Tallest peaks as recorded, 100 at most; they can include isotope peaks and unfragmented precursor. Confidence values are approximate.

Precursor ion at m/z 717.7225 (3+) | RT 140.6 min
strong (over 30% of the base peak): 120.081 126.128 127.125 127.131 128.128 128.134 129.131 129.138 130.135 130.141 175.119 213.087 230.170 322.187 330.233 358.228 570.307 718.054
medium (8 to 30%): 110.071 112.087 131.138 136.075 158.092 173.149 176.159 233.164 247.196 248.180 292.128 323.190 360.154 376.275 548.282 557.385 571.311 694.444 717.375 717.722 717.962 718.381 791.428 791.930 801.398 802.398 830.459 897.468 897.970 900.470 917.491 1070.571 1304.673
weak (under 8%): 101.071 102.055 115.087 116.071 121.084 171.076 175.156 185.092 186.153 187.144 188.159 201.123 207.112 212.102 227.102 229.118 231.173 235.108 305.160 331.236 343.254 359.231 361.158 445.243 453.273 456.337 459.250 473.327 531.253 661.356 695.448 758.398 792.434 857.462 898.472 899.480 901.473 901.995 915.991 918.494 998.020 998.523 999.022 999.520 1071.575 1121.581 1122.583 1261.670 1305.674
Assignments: [(101.071, "imm(Q)"), (102.055, "imm(E)"), (112.087, "imm(R-NH3)"), (120.081, "imm(F)"), (121.084, "imm(F) 13C"), (126.128, "reporter ion"), (127.125, "reporter ion"), (127.131, "reporter ion"), (128.128, "reporter ion"), (128.134, "reporter ion"), (129.131, "reporter ion"), (129.138, "reporter ion"), (130.135, "reporter ion"), (130.141, "reporter ion"), (131.138, "reporter ion"), (158.092, "y1-NH3"), (175.119, "y1"), (185.092, "PD-CO internal"), (201.123, "IS internal"), (207.112, "SF-CO internal"), (213.087, "PD internal"), (227.102, "PE internal"), (230.170, "intact tag"), (231.173, "intact tag 13C"), (235.108, "SF internal"), (292.128, "SFG internal"), (305.160, "y2-NH3"), (322.187, "y2"), (323.190, "y2 13C"), (330.233, "a1"), (331.236, "a1 13C"), (358.228, "b1"), (359.231, "b1 13C"), (360.154, "PDF internal"), (361.158, "PDF internal 13C"), (459.250, "y8++"), (531.253, "y4-NH3"), (548.282, "y4"), (570.307, "b3"), (571.311, "b3 13C"), (661.356, "y12++"), (717.722, "precursor+++"), (791.428, "y14++"), (791.930, "y14++ 13C"), (792.434, "y14++ 13C2"), (801.398, "y7-NH3"), (802.398, "y7-NH3 13C"), (830.459, "b5"), (897.468, "y16++"), (897.970, "y16++ 13C"), (898.472, "y16++ 13C2"), (899.480, "b6-H2O"), (900.470, "b6-NH3"), (901.473, "b6-NH3 13C"), (917.491, "b6"), (918.494, "b6 13C"), (1070.571, "y10-NH3"), (1071.575, "y10-NH3 13C"), (1121.581, "b8"), (1122.583, "b8 13C"), (1304.673, "y12-NH3"), (1305.674, "y12-NH3 13C")]
Possible identities: {"(+229.16)-QPDFISFGLVGGRPEFR": "high, 99%"}
Chemical formula: C97[13C]4H152N25[15N]O26 | Calculated mass: 2150.1476 Da | Share of listed intensity explained: 79% | Cleavages seen: 9 of 16 | Source protein: Basement membrane-specific heparan sulfate proteoglycan core protein (Hspg2, Q05793) | Protein positions: 3038-3054 | Taxon: Mus musculus | Precursor neutral mass: 2150.146 Da

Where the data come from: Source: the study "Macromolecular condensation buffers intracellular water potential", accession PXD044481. This one is from Mus musculus. Proteins were digested with trypsin. For these measurements the instrument was Q Exactive and fragmentation was done by HCD.